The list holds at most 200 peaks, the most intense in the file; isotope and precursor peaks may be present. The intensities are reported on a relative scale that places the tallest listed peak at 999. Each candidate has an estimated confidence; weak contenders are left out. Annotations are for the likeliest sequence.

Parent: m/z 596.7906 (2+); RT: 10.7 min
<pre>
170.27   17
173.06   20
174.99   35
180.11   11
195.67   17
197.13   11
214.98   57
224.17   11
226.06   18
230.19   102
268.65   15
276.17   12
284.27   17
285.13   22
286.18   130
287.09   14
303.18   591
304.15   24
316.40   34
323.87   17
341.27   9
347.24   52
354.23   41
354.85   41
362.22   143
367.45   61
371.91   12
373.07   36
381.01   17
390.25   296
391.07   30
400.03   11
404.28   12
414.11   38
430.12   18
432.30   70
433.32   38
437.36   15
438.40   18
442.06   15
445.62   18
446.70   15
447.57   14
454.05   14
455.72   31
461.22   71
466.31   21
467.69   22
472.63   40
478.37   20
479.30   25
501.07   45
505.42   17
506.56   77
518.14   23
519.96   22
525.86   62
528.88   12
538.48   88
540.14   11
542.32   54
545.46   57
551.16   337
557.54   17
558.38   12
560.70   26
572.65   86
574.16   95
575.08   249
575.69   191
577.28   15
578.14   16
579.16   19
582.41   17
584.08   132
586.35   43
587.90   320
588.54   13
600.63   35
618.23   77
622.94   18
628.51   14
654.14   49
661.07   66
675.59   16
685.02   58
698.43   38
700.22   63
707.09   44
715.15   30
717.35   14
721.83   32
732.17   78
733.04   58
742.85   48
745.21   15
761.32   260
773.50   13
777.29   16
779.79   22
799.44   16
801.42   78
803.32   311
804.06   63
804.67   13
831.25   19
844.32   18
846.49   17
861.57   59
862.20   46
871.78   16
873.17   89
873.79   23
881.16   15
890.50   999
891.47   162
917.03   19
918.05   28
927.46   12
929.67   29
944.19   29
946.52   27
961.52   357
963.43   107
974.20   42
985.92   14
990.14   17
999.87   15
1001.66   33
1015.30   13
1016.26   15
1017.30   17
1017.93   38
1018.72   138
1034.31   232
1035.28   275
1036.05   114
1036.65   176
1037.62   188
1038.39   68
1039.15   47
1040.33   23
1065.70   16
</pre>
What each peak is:
  303.18 y3
  432.30 y4
  803.32 y7
  390.25 b1
  461.22 b2
  575.08 b3
  761.32 b4
  890.50 b5
  961.52 b6
  1018.72 b7
  286.18 y3-NH3
  362.22 a1
  587.90 precursor-H2O^2
  391.07 b1 iso1
  891.47 b5 iso1
Leading candidate: [TMT6plex]-C[Carbamidomethyl]ANWEAGR
Estimated confidence: 99%
Next best: nothing close
Theoretical neutral mass: 1191.5658 Da
Precursor error: +0.7 ppm
Intensity explained: 43%
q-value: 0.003
Source protein: Phosphatidylinositol-3,5-bisphosphate 3-phosphatase MTMR3 (Mtmr3, Q8K296)
Neutral mass: 1191.567 Da
Termini: one end was not made by the enzyme

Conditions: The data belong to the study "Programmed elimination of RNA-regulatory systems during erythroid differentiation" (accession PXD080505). Species listed for the study: Homo sapiens and Mus musculus. Sorted reticulocytes lysed in urea, reduced/alkylated, chloroform-methanol precipitated, Trypsin/LysC digested, TMT labeled, pooled, basic pH reversed-phase fractionated (12 fractions), nanoLC on Accucore C18, Orbitrap Lumos/Ascend with FAIMS in SPS-MS3 mode. Experimental condition: material: sorted blood reticulocytes; method: TMT multiplexed, SPS-MS3 with FAIMS; fraction: BPRP fraction 11. Peptides were produced with trypsin as the protease. Method used for fragmentation: CID. Expect fragment mass errors of up to 0.5 m/z.